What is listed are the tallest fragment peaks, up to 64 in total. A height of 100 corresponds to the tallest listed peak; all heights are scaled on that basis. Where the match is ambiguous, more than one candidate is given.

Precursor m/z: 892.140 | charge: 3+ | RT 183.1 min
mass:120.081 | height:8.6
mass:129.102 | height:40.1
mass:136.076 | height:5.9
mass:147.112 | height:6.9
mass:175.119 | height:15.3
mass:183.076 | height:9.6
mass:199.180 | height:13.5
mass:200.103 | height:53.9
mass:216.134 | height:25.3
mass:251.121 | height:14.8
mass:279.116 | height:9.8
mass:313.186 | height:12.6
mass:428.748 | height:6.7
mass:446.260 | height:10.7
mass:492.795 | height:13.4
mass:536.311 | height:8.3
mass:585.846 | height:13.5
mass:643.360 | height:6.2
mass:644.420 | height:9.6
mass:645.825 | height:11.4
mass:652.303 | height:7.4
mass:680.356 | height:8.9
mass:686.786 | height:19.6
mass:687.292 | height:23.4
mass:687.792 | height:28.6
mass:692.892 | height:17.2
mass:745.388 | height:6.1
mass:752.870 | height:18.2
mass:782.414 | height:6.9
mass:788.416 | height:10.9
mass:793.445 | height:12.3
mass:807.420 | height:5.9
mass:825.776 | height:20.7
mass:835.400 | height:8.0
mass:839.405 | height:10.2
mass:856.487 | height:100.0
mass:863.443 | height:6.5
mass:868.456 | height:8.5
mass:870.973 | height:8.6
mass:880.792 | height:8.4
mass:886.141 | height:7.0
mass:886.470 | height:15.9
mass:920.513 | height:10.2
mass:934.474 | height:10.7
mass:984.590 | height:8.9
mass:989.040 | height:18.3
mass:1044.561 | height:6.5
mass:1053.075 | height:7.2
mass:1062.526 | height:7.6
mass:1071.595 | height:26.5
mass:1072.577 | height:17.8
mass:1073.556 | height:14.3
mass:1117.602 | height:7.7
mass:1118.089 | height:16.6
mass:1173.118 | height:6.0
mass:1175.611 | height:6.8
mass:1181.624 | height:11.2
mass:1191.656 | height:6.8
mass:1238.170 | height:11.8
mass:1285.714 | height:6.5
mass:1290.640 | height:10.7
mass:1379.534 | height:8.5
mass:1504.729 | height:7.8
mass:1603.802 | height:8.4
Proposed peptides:
- AQIQEQHVQIDVDVSKPDLTAALR (prob. 99%)
Mods: none
Formula: C115H192N34O39
Interpreted peaks:
mass:120.081 | height:8.6 | id:?
mass:129.102 | height:40.1 | id:?
mass:136.076 | height:5.9 | id:?
mass:147.112 | height:6.9 | id:?
mass:175.119 | height:15.3 | id:y1
mass:183.076 | height:9.6 | id:b2-NH3
mass:199.180 | height:13.5 | id:?
mass:200.103 | height:53.9 | id:b2
mass:216.134 | height:25.3 | id:internal SK
mass:251.121 | height:14.8 | id:?
mass:279.116 | height:9.8 | id:?
mass:313.186 | height:12.6 | id:b3
mass:428.748 | height:6.7 | id:y8++
mass:446.260 | height:10.7 | id:?
mass:492.795 | height:13.4 | id:y9++
mass:536.311 | height:8.3 | id:y10++
mass:585.846 | height:13.5 | id:y11++
mass:643.360 | height:6.2 | id:y12++
mass:644.420 | height:9.6 | id:y6
mass:645.825 | height:11.4 | id:b11++
mass:652.303 | height:7.4 | id:?
mass:680.356 | height:8.9 | id:?
mass:686.786 | height:19.6 | id:?
mass:687.292 | height:23.4 | id:?
mass:687.792 | height:28.6 | id:?
mass:692.892 | height:17.2 | id:y13++
mass:745.388 | height:6.1 | id:?
mass:752.870 | height:18.2 | id:b13++
mass:782.414 | height:6.9 | id:?
mass:788.416 | height:10.9 | id:?
mass:793.445 | height:12.3 | id:?
mass:807.420 | height:5.9 | id:?
mass:825.776 | height:20.7 | id:y22+++
mass:835.400 | height:8.0 | id:b7
mass:839.405 | height:10.2 | id:?
mass:856.487 | height:100.0 | id:y8
mass:863.443 | height:6.5 | id:?
mass:868.456 | height:8.5 | id:?
mass:870.973 | height:8.6 | id:y16++
mass:880.792 | height:8.4 | id:?
mass:886.141 | height:7.0 | id:prec-H2O+++
mass:886.470 | height:15.9 | id:prec-NH3+++
mass:920.513 | height:10.2 | id:y17++
mass:934.474 | height:10.7 | id:b8
mass:984.590 | height:8.9 | id:y9
mass:989.040 | height:18.3 | id:y18++
mass:1044.561 | height:6.5 | id:y19-NH3++
mass:1053.075 | height:7.2 | id:y19++
mass:1062.526 | height:7.6 | id:b9
mass:1071.595 | height:26.5 | id:y10
mass:1072.577 | height:17.8 | id:?
mass:1073.556 | height:14.3 | id:?
mass:1117.602 | height:7.7 | id:y20++
mass:1118.089 | height:16.6 | id:?
mass:1173.118 | height:6.0 | id:y21-NH3++
mass:1175.611 | height:6.8 | id:b10
mass:1181.624 | height:11.2 | id:y21++
mass:1191.656 | height:6.8 | id:?
mass:1238.170 | height:11.8 | id:y22++
mass:1285.714 | height:6.5 | id:y12
mass:1290.640 | height:10.7 | id:b11
mass:1379.534 | height:8.5 | id:?
mass:1504.729 | height:7.8 | id:b13
mass:1603.802 | height:8.4 | id:b14

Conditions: Sampled organism(s): Homo sapiens. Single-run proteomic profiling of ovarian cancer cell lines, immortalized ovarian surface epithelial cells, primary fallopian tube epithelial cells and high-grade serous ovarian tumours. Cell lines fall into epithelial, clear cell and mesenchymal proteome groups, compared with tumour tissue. Sample details: material: cell line; strain: 59M. MS2 fragmentation method: HCD.